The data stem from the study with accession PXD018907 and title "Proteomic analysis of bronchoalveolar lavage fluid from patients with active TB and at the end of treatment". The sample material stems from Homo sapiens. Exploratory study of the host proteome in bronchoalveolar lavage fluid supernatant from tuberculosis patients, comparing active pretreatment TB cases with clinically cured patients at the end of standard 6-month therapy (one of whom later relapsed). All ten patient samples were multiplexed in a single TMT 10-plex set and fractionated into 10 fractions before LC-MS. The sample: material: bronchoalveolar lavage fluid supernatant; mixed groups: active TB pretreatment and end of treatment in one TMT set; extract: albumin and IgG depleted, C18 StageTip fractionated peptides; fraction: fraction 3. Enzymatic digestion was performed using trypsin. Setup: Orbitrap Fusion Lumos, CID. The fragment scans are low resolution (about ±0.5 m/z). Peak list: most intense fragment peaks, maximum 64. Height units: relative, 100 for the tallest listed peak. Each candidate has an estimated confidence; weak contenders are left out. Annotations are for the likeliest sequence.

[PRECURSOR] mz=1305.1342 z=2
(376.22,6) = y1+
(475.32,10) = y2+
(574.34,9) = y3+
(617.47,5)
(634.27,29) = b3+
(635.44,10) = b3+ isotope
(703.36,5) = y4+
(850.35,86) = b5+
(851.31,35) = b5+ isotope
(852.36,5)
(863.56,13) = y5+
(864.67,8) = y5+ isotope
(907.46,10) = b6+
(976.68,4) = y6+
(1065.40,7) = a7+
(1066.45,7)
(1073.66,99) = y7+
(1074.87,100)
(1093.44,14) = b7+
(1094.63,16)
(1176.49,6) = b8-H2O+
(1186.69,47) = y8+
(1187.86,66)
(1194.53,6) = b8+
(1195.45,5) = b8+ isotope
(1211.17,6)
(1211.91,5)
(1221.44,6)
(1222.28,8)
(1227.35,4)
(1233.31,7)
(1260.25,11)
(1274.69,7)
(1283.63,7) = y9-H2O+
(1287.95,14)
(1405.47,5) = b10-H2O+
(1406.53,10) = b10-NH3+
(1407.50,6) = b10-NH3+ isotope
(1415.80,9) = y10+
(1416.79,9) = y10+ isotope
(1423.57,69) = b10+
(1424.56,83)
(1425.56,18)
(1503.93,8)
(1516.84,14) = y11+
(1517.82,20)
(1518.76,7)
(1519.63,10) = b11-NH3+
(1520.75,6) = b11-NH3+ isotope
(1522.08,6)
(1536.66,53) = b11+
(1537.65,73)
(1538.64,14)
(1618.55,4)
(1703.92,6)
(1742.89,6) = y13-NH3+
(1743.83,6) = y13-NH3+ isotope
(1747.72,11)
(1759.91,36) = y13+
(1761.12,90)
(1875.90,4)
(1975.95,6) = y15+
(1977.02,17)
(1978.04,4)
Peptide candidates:
#1 (+229.16)-EC(+57.02)DTDGWTNDIPIC(+57.02)EVVK(+229.16) (99%)
Precursor mass error: -0.6 ppm
Intensity explained: 51%
Bonds covered: 13 of 17
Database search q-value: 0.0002
Protein: Complement factor H (CFH, P08603)
Taxon: Homo sapiens